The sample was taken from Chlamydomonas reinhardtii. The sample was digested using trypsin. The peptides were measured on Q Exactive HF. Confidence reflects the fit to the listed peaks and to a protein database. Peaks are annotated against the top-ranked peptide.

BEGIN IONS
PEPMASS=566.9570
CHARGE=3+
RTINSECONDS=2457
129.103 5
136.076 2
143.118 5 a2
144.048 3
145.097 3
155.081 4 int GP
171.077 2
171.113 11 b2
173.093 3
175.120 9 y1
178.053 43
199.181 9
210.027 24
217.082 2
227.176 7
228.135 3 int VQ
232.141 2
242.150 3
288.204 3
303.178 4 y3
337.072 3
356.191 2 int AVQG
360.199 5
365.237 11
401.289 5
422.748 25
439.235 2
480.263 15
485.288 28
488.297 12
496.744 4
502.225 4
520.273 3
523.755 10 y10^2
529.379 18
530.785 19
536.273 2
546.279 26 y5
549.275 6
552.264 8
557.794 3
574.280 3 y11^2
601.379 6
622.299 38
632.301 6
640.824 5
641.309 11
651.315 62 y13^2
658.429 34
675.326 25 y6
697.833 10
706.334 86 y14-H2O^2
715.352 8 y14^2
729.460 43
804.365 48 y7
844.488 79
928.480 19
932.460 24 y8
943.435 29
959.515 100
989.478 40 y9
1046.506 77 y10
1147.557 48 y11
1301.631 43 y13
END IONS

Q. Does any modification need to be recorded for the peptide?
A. Negative.

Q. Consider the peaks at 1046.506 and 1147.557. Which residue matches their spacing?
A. With a residue mass of 101.048, threonine (T) matches the gap of 101.051.

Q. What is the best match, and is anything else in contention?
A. VAVQGPTGGKEEGWGAR - 99%

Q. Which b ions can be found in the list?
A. b2.

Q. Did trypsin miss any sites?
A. Yes, 1; the enzyme did not cut after K10.

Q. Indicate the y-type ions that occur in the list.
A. y1, y3, y5, y6, y7, y8, y9, y10, y11, y13 and y14.